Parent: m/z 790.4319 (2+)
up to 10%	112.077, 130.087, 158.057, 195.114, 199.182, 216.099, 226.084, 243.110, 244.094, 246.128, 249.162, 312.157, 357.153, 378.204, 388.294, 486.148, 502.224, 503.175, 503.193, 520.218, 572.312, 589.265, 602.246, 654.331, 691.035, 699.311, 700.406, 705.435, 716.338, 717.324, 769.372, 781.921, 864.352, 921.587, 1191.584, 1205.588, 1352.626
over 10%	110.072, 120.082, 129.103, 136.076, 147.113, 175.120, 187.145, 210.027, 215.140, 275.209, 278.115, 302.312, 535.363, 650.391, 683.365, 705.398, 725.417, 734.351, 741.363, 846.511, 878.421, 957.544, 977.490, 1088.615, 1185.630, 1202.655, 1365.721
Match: TLYNNQPVDFLKK, 99%
Modifications: none; Theoretical neutral mass: 1578.8406 Da; Mass error: +5.5 ppm; Bond coverage: 9 of 12; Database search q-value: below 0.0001; Organism: Bos taurus; Order not shown by the fragments: T1-L2, N5-Q6, P7-V8
Assignments: 147.113 is y1 | 275.209 is y2 | 388.294 is y3 | 535.363 is y4 | 650.391 is y5 | 846.511 is y7 | 1088.615 is y9 | 1202.655 is y10 | 1365.721 is y11 | 683.365 is y11++ | 215.140 is b2 | 378.204 is b3 | 734.351 is b6 | 129.103 is y1-H2O | 130.087 is y1-NH3 | 957.544 is y8-NH3 | 1185.630 is y10-NH3 | 589.265 is b5-NH3 | 716.338 is b6-H2O | 717.324 is b6-NH3 | 187.145 is a2 | 781.921 is precursor-NH3++ | 243.110 is internal NQ | 278.115 is internal YN | 312.157 is internal PVD | 357.153 is internal NNQ | 520.218 is internal YNNQ | 572.312 is internal PVDFL | 700.406 is internal PVDFLK | 120.082 is immonium F | 136.076 is immonium Y

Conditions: Source species: Bos taurus. The study tests whether a physiologically relevant residual level of MEHP (20 nM) during in vitro maturation of bovine oocytes alters the oocytes and the blastocysts derived from them. The oocytes were matured with or without MEHP for 22 h, and a feasibility proteomic comparison was made on pools of 200 mature oocytes per group (control and MEHP). The sample was digested using trypsin. Data acquired on Q Exactive.